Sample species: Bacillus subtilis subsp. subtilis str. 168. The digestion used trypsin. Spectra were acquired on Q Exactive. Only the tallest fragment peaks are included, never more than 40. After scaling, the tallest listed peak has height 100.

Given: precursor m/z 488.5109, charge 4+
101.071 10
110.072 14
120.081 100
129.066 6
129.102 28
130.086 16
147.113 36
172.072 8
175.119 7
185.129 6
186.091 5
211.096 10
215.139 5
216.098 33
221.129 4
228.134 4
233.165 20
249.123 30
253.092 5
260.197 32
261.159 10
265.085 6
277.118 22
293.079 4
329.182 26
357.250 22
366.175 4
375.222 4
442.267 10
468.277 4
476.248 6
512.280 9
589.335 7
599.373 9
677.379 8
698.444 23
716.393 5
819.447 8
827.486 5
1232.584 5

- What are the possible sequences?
    TNILFLQNGMGHIHDLK, probability 0.99

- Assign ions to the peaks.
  {"Q immonium": 101.071, "H immonium": 110.072, "F immonium": 120.081, "y1-H2O": 129.102, "y1-NH3": 130.086, "y1": 147.113, "internal-NG": 172.072, "b2": 216.098, "internal-NI": 228.134, "internal-LF-CO": 233.165, "internal-HD": 253.092, "y2": 260.197, "internal-LF": 261.159, "b3": 329.182, "internal-IHD": 366.175, "y3": 375.222, "b4": 442.267, "y4": 512.280, "b5": 589.335, "y7": 819.447, "y11-NH3": 1232.584}

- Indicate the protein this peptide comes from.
  2-dehydropantoate 2-reductase (panE, O34661), residues 91 to 107.

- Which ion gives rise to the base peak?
  Ion F immonium is the peak at m/z 120.081: the immonium ion of phenylalanine.

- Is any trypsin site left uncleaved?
  Missed sites: 0.

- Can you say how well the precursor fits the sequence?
  Calculated m/z 488.5109 implies an error of 0.0 ppm.